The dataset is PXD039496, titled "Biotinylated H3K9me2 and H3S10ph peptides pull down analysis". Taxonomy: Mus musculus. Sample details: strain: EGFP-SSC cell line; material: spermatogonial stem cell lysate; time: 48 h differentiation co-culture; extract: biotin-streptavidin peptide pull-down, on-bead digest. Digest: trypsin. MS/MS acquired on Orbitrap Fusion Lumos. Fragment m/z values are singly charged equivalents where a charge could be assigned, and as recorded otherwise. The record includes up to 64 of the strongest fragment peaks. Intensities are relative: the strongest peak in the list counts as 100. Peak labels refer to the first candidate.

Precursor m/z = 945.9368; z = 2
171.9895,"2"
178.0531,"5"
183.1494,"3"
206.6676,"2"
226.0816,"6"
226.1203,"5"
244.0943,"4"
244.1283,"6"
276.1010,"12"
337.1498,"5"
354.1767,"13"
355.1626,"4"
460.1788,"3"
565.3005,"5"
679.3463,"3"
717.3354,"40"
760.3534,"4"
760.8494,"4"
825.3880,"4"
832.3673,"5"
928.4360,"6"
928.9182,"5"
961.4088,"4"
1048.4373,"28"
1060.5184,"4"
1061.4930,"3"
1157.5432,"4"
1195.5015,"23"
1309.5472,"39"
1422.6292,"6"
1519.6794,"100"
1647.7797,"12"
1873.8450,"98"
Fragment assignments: {"y2 +PC[Carbamidomethyl]": 276.10, "y4 +PS": 460.18, "y6 +TR": 717.34, "y7 +D": 832.37, "y8 +E": 961.41, "y9 +S": 1048.44, "y10 +F": 1195.50, "y11 +N": 1309.55, "y12 +I": 1422.63, "y13 +P": 1519.68, "y13(2+)": 760.35, "y14 +K": 1647.78, "b2 +QD": 244.09, "b2-H2O": 226.08, "b3-H2O": 354.18, "b3-NH3": 355.16, "b5-NH3": 565.30, "b6-NH3": 679.35, "internal-DK": 244.13, "y13(2+)+i": 760.85}
Peptide candidates: {"QDKPINFSEDTRPSPC[Carbamidomethyl]": "99%"}
Precursor error: +0.7 ppm; Organism: Mus musculus; Observed mass: 1889.859 Da; Stretches of unproven order: Q1-D2, T11-R12, P13-S14, P15-C16